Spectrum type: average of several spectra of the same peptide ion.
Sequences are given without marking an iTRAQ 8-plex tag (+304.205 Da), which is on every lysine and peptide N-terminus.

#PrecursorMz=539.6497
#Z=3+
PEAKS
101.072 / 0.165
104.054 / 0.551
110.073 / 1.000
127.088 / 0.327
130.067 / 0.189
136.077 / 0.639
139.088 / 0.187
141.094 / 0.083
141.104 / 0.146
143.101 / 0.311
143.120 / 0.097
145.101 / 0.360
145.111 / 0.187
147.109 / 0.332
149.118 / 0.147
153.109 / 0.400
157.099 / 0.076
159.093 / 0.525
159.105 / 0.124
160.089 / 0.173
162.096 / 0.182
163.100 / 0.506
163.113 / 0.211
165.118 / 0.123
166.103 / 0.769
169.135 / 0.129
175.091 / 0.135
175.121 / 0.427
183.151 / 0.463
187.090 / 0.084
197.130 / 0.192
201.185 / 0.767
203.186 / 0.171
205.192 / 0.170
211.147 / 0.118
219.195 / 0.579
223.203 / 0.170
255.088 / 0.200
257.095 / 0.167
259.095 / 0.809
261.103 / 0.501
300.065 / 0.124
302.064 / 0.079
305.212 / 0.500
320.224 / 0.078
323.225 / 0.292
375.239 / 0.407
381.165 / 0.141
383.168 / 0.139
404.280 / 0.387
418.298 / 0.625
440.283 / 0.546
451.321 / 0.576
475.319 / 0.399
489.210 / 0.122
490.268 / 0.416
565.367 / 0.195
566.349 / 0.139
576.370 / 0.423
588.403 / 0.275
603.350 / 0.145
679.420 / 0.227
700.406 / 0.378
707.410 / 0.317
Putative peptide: LTGMPIPLN[Deamidated]SLR, probability 0.99
Explained intensity: 22%; Species: Escherichia coli
Annotated peaks:
104.054: imm. M
175.121: y1
305.212: tag ion
375.239: y3
418.298: b1
490.268: y4
576.370: b3
603.350: y5
679.420: a4
700.406: y6
707.410: b4

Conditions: This one is from Escherichia coli. For these spectra the fragmentation method was HCD.